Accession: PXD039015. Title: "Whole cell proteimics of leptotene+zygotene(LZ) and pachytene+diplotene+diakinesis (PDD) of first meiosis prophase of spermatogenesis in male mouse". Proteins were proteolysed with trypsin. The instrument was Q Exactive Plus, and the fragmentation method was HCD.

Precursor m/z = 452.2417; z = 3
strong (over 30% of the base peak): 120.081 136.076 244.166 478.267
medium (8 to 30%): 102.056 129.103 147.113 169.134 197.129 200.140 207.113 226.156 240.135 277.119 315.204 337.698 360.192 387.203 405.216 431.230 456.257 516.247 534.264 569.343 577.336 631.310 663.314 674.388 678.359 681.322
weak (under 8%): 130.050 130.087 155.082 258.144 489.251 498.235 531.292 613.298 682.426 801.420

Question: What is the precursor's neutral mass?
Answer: Result 1353.703 Da; calc: (m/z − 1.00728) × 3.

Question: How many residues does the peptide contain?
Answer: Length: 11 residues.

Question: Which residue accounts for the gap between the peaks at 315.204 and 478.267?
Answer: The step is 163.063; tyrosine (Y) has residue mass 163.063 and matches it.

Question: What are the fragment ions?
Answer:
* 147.113 = y1 +K
* 244.166 = y2 +P
* 315.204 = y3 +A
* 478.267 = y4 +Y
* 577.336 = y5 +V
* 674.388 = y6 +P
* 337.698 = y6^2+
* 258.144 = b2 +EK
* 405.216 = b3 +F
* 681.322 = b5 +EF
* 129.103 = y1-H2O
* 130.087 = y1-NH3
* 226.156 = y2-H2O
* 240.135 = b2-H2O
* 387.203 = b3-H2O
* 516.247 = b4-H2O
* 663.314 = b5-H2O
* 102.056 = a1
* 169.134 = internal-PV-CO
* 197.129 = internal-PV
* 277.119 = internal-FE
* 360.192 = internal-PVY
* 431.230 = internal-PVYA
* 120.081 = immonium F
* 136.076 = immonium Y

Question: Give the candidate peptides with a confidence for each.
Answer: EKFEFPVYAPK
Confidence: 0.99